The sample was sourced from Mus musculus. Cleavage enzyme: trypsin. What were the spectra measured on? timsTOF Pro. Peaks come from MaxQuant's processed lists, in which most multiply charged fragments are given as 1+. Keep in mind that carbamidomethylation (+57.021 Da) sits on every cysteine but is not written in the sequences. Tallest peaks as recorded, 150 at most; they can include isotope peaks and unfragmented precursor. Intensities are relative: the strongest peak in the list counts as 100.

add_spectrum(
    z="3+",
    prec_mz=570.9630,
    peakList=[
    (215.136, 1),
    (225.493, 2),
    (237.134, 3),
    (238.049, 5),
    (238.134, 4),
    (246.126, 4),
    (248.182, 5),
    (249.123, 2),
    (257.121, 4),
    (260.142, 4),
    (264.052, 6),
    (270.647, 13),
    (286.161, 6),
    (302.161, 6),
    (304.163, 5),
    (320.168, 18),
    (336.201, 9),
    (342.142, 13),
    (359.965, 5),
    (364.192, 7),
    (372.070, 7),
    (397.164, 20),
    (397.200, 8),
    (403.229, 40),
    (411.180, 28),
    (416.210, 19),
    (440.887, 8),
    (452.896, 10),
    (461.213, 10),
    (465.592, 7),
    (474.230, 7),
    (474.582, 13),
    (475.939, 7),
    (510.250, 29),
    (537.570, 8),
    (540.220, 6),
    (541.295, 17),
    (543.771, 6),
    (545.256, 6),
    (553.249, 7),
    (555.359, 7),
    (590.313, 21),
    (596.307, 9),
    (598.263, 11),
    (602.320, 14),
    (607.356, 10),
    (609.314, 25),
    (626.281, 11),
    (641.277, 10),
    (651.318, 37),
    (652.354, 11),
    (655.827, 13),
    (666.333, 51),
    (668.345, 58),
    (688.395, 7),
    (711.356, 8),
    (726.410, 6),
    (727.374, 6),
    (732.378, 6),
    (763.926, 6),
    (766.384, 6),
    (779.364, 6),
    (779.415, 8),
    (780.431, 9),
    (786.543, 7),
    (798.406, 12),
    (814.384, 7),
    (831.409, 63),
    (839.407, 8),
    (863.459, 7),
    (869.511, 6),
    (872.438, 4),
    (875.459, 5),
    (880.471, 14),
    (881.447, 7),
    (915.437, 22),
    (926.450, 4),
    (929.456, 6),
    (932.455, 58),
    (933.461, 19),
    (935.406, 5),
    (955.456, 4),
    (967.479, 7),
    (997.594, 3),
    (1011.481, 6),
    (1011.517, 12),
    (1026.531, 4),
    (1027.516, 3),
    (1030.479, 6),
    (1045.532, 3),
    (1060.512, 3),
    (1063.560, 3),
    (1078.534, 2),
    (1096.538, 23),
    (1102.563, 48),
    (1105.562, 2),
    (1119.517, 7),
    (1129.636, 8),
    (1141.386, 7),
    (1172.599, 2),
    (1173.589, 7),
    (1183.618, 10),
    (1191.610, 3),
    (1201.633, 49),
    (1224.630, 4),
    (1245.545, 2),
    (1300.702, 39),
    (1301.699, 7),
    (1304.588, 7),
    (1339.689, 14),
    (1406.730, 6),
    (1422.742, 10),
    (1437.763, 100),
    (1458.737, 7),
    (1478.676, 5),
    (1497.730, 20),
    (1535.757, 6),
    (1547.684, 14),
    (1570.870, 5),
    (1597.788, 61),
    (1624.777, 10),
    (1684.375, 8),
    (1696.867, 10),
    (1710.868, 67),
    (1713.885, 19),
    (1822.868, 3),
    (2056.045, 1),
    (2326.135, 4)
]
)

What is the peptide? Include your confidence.
ICHVVGITYQHIDR (0.99)

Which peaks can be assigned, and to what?
237.13 (internal-HV), 246.13 (a2), 270.65 (y4^2), 336.20 (internal-HVV), 397.16 (internal-CHV), 403.23 (y3), 411.18 (b3), 416.21 (y6^2), 510.25 (b4), 609.31 (b5), 651.32 (y5-NH3), 666.33 (b6), 668.35 (y5), 779.42 (b7), 814.38 (y6-NH3), 831.41 (y6), 880.47 (b8), 915.44 (y7-NH3), 932.46 (y7), 933.46 (y7 isotope), 1045.53 (y8), 1102.56 (y9), 1183.62 (y10-H2O), 1201.63 (y10), 1300.70 (y11), 1301.70 (y11 isotope), 1437.76 (y12), 1597.79 (y13), 1710.87 (precursor)

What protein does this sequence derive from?
Eukaryotic translation initiation factor 3 subunit K (Eif3k, Q9DBZ5), residues 142 to 155.